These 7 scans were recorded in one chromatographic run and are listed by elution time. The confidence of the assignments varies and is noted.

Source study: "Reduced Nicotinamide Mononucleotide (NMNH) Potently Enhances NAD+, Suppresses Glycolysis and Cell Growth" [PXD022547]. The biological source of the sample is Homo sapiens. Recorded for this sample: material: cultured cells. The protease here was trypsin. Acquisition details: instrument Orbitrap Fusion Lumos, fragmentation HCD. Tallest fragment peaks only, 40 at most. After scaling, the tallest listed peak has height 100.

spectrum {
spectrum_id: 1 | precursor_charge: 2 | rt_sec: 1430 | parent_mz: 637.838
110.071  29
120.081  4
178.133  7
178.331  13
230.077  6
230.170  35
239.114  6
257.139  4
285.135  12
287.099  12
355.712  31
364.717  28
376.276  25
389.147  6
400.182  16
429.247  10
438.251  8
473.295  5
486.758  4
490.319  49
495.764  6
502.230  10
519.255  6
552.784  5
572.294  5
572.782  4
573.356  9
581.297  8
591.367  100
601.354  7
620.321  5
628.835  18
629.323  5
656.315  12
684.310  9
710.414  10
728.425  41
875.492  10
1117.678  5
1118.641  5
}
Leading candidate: LGNDFHTNK[TMT6plex]
Certainty: high
Modified residues: a TMT 6/10/11-plex tag on K9; Chemical formula: C53[13C]4H88N15[15N]O17; Calculated monoisotopic mass: 1273.6618 Da; Cleavages seen: 8 of 8; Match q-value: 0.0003; Organism: Homo sapiens; Observed mass: 1273.661 Da; Stretches of unproven order: none
Fragment ions: 376.276: y1, 490.319: y2, 591.367: y3, 728.425: y4, 364.717: y4(2+), 875.492: y5, 438.251: y5(2+), 495.764: y6(2+), 552.784: y7(2+), 581.297: y8(2+), 400.182: b4, 684.310: b6, 473.295: y2-17, 573.356: y3-18, 710.414: y4-18, 355.712: y4-18(2+), 429.247: y5-18(2+), 486.758: y6-18(2+), 572.294: y8-18(2+), 572.782: y8-17(2+), 656.315: a6, 628.835: p-18(2+), 629.323: p-17(2+), 230.077: int(ND), 239.114: int(HT), 257.139: int(FH-28), 285.135: int(FH), 287.099: int(GND), 110.071: imm H, 120.081: imm F, 230.170: cleaved tag

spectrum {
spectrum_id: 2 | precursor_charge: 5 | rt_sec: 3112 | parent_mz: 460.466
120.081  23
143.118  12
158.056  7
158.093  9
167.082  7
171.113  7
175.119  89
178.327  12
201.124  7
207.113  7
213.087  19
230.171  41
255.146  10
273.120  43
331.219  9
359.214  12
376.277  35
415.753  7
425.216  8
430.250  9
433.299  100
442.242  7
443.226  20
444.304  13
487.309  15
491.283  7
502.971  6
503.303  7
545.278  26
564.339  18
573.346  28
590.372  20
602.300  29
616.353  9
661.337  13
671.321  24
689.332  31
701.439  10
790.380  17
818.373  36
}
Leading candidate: TIEK[TMT6plex]FEK[TMT6plex]EAAEMGK[TMT6plex]
Certainty: medium
Observed mass: 2297.294 Da
Fragment ions: 376.277: y1, 433.299: y2, 564.339: y3, 701.439: b4, 415.753: b5-18(2+), 616.353: int(EK[TMT6plex]E), 120.081: imm F, 230.171: cleaved tag

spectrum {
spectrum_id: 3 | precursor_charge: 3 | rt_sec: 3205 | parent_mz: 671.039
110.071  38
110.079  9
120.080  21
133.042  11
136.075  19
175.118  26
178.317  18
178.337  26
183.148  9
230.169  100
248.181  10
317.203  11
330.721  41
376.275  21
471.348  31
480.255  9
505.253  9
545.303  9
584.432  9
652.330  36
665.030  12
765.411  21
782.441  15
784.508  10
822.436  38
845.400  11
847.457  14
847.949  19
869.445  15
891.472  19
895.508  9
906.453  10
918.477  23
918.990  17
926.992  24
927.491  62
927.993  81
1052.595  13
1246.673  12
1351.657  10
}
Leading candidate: [TMT6plex]-SMGFIGHYLDQK[TMT6plex]R isolated at M+1
Certainty: fairly high
Alternatives: [TMT6plex]-SMGFIGHYLDQ[Deamidated]K[TMT6plex]R (very low)
Modified residues: a TMT 6/10/11-plex tag on the N-terminus and a TMT 6/10/11-plex tag on K12; Chemical formula: C85[13C]8H146N22[15N]2O23S; Calculated monoisotopic mass: 2009.0922 Da; Cleavages seen: 7 of 12; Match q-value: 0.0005; Organism: Homo sapiens; Observed mass: 2010.095 Da (M+1 peak); Stretches of unproven order: M2-F4, Y8-D10, Q11-K12
Fragment ions for the first candidate: 175.118: y1, 330.721: y3(2+), 847.457: y12(2+), 317.203: b1, 652.330: b4, 765.411: b5, 822.436: b6, 480.255: b7(2+), 665.030: p-17(3+), 110.071: imm H, 120.080: imm F, 136.075: imm Y, 230.169: cleaved tag

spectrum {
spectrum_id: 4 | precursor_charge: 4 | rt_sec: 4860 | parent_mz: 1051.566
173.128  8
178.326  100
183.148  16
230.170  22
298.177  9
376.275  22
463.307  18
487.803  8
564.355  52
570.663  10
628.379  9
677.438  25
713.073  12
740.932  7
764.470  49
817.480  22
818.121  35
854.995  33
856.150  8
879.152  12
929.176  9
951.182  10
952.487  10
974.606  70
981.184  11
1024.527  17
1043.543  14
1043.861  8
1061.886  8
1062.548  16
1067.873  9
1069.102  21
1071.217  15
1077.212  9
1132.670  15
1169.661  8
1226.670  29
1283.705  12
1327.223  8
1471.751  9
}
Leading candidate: [TMT6plex]-SREPQAK[TMT6plex]PQLDLSIDSLDLSC[Carbamidomethyl]EEGTPLSITSK[TMT6plex] isolated at M+1
Certainty: fairly high
Modified residues: a TMT 6/10/11-plex tag on the N-terminus, a TMT 6/10/11-plex tag on K7, carbamidomethylation on C21 and a TMT 6/10/11-plex tag on K32; Chemical formula: C172[13C]12H308N43[15N]3O62S; Calculated monoisotopic mass: 4201.2397 Da; Cleavages seen: 13 of 31; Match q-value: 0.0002; Organism: Homo sapiens; Observed mass: 4202.235 Da (M+1 peak); Stretches of unproven order: S1-K7, P8-Q9, L10-D11, L12-D15, S16-D18, L19-E22, G24-T25, P26-L27
Fragment ions: 376.275: y1, 463.307: y2, 564.355: y3, 677.438: y4, 764.470: y5, 974.606: y7, 487.803: y7(2+), 1132.670: y9, 628.379: b7(2+), 740.932: b9(2+), 854.995: b11(2+), 1069.102: b15(2+), 713.073: b15(3+), 1226.670: b18(2+), 818.121: b18(3+), 981.184: b22(3+), 1024.527: y17-18(2+), 298.177: int(PLS), 230.170: cleaved tag

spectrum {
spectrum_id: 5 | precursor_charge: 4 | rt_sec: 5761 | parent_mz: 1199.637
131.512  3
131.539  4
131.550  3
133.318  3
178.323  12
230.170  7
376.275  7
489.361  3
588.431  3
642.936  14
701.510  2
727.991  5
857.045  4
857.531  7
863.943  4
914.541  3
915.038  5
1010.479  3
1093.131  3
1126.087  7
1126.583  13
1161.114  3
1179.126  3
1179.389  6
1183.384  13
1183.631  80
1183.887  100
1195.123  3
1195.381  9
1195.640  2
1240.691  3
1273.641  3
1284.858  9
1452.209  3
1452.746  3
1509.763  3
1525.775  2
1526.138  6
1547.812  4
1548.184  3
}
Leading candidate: [TMT6plex]-C[Carbamidomethyl]SEGSFLLTTFPRPVTVEPM[Oxidation]DQLDDEEGLPEK[TMT6plex]LVIK[TMT6plex] isolated at M+2
Certainty: fairly high
Modified residues: a TMT 6/10/11-plex tag on the N-terminus, carbamidomethylation on C1, oxidation on M20, a TMT 6/10/11-plex tag on K32 and a TMT 6/10/11-plex tag on K36; Chemical formula: C205[13C]12H349N46[15N]3O67S2; Calculated monoisotopic mass: 4792.5163 Da; Cleavages seen: 9 of 35; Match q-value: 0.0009; Organism: Homo sapiens; Observed mass: 4794.519 Da (M+2 peak); Stretches of unproven order: C1-L7, L8-E18, P19-D24, D25-E27, G28-L29, P30-K32
Fragment ions: 376.275: y1, 489.361: y2, 588.431: y3, 701.510: y4, 1284.858: y7, 642.936: y7(2+), 727.991: y9(2+), 914.541: y12(2+), 1010.479: b7, 1126.087: b18(2+), 230.170: cleaved tag, 915.038: y12(2+) M+1, 1126.583: b18(2+) M+1

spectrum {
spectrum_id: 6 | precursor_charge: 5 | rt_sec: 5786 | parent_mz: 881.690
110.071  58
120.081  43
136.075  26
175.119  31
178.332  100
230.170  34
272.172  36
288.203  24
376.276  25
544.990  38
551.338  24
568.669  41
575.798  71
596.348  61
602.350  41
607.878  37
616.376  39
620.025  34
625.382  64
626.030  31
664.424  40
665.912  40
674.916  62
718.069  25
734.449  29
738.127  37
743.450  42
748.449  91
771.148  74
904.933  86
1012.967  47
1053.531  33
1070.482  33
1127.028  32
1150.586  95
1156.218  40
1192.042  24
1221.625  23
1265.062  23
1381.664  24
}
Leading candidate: [TMT6plex]-K[TMT6plex]QSLGELIGTLNAAK[TMT6plex]VPADTEVVC[Carbamidomethyl]APPTAYIDFAR isolated at M+1
Certainty: fairly high
Modified residues: a TMT 6/10/11-plex tag on the N-terminus, a TMT 6/10/11-plex tag on K1, a TMT 6/10/11-plex tag on K15 and carbamidomethylation on C24; Chemical formula: C189[13C]12H327N46[15N]3O58S; Calculated monoisotopic mass: 4402.4179 Da; Cleavages seen: 11 of 34; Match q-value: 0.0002; Organism: Homo sapiens; Observed mass: 4403.414 Da (M+1 peak); Stretches of unproven order: K1-E6, G9-T10, L11-K15, P17-V23, P27-A34
Fragment ions: 175.119: y1, 1053.531: y9, 1150.586: y10, 575.798: y10(2+), 1221.625: y11, 1381.664: y12, 551.338: b6(2+), 607.878: b7(2+), 664.424: b8(2+), 743.450: b10(2+), 738.127: b15(3+), 1156.218: b16(2+), 771.148: b16(3+), 734.449: b10-18(2+), 120.081: imm F, 136.075: imm Y, 230.170: cleaved tag

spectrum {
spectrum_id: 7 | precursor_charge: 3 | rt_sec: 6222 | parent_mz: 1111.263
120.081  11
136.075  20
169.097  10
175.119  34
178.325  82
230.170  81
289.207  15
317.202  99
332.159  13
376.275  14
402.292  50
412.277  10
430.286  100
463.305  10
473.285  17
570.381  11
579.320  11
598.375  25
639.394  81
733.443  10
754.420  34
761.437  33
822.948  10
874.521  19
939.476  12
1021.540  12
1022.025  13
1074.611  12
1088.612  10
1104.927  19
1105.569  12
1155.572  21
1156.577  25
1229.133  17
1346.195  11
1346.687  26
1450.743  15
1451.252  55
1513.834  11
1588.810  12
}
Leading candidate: [TMT6plex]-SIPAYLAETLYYAMK[TMT6plex]GAGTDDHTLIR isolated at M+3
Certainty: fairly high
Modified residues: a TMT 6/10/11-plex tag on the N-terminus and a TMT 6/10/11-plex tag on K15; Chemical formula: C145[13C]8H240N34[15N]2O44S; Calculated monoisotopic mass: 3327.7579 Da; Cleavages seen: 10 of 25; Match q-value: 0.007; Organism: Homo sapiens; Observed mass: 3330.767 Da (M+3 peak); Stretches of unproven order: P3-A4, A7-E8, T9-K15, G16-D20, H22-I25
Fragment ions: 175.119: y1, 639.394: y5, 754.420: y6, 1155.572: y11, 317.202: b1, 430.286: b2, 598.375: b4, 761.437: b5, 874.521: b6, 1074.611: b8, 412.277: b2-18, 289.207: a1, 402.292: a2, 570.381: a4, 733.443: a5, 169.097: int(PA), 332.159: int(PAY), 136.075: imm Y, 230.170: cleaved tag, 1156.577: y11 M+1